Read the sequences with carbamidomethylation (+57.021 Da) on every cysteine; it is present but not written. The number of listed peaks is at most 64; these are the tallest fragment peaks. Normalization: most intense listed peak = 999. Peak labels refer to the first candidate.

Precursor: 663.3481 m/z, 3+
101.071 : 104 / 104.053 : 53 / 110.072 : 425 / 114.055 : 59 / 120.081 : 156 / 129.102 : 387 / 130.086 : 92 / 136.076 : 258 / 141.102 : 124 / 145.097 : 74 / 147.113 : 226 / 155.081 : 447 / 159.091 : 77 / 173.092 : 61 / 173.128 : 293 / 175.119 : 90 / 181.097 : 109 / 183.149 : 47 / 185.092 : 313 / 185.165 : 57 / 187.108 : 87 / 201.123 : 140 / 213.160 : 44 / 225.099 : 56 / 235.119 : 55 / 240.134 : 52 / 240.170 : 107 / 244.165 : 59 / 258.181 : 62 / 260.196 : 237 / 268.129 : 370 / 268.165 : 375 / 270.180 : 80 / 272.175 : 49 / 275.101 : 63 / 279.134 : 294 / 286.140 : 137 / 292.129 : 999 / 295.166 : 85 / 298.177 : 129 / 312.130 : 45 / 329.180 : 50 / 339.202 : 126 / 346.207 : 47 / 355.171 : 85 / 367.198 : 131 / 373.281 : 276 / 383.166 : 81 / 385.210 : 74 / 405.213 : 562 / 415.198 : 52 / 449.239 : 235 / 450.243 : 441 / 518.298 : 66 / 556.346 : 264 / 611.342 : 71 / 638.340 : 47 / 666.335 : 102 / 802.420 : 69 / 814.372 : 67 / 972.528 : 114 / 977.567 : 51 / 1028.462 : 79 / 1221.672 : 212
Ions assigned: y1 +K 147.113, y3 +QA 346.207, y5 +PL 556.346, y12 1221.672, y12^2+ 611.342, y16^2+ 802.420, b1 +(ac)-A 114.055, b2 +A 185.092, b3 +T 286.140, b4 +V 385.210, y1-18 129.102, y1-17 130.086, y2-17 201.123, y3-17 329.180, b3-18 268.129, b4-18 367.198, SSH internal 312.130, PLQ internal 339.202, ASSH internal 383.166, Imm-Q 101.071, Imm-H 110.072, Imm-F 120.081
Candidates: {"(ac)-AATVASSHPFGGGLHPLQAK": "90%"}
Theoretical neutral mass: 1987.0276 Da | Precursor mass error: -2.6 ppm | Intensity explained: 35% | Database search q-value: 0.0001 | Order not shown by the fragments: A5-H8, P9-H15, P16-L17, Q18-A19

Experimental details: Organism(s): Neurospora crassa. Proteins were proteolysed with trypsin. The instrument in this experiment was Q Exactive.